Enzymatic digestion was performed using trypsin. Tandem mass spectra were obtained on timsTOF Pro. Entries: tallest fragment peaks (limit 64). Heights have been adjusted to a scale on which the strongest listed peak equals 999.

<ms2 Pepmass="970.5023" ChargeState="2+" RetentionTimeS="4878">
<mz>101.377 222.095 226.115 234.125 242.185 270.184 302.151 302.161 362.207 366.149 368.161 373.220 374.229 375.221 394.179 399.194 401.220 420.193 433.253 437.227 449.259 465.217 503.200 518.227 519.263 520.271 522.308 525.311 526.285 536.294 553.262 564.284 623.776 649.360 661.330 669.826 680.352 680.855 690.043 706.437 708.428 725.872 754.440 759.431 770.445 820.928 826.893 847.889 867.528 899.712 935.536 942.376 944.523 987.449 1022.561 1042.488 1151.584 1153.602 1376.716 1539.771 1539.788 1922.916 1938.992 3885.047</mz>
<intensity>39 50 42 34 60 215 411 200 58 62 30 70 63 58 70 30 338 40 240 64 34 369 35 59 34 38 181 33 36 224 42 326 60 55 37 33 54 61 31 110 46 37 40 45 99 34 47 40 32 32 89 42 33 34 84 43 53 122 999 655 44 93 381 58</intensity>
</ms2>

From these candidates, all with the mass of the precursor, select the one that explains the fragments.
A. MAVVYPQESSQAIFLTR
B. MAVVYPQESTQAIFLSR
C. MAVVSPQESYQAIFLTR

B

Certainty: near certain
Assigned peaks: b3 at 302.151 | internal VVY at 362.207 | b4 at 401.220 | internal YPQE at 518.227 | y4 at 522.308 | b5 at 564.284 | b6 at 661.330 | y12-NH3²⁺ at 680.352 | y12-NH3²⁺ iso1 at 680.855 | y6 at 706.437 | y8 at 935.536 | b9-H2O at 987.449 | y9 at 1022.561 | y10 at 1151.584 | y12 at 1376.716 | y13 at 1539.788